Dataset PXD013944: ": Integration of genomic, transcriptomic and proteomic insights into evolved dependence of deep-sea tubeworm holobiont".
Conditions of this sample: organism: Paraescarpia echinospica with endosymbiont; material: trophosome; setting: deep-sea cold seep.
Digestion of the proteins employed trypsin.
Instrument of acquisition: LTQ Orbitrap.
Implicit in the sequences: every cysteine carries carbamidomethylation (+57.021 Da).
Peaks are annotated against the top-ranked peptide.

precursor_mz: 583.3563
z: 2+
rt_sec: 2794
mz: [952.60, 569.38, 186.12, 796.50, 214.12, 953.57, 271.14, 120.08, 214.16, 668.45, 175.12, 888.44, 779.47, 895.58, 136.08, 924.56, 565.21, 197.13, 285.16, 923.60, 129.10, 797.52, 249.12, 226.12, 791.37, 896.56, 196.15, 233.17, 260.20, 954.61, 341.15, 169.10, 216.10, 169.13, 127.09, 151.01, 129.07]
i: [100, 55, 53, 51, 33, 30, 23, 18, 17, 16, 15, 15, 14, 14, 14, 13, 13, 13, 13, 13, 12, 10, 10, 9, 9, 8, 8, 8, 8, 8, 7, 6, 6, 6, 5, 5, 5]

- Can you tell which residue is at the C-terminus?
  Arginine, i.e. R.

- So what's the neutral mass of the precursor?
  The calculation (m/z − 1.00728) × 2 returns 1164.698 Da.

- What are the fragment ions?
  y1 +R 175.12, y5 569.38, y6 +V 668.45, y7 +Q 796.50, y8 +V 895.58, y9 +G 952.60, b2 +NV 214.12, b3 +G 271.14, y7-17 779.47, a2 186.12, VP internal 197.13, GVQ internal 285.16

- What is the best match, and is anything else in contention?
  NVGVQVPVVVR 99%

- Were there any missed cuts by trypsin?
  No.

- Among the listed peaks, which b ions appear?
  b2 and b3.

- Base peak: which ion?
  You are looking at y9 at m/z 952.60, which corresponds to the last 9 residues (GVQVPVVVR), charge 1+.

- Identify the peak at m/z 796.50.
  The annotation at m/z 796.50 is y7, which stands for the last 7 residues (QVPVVVR), charge 1+.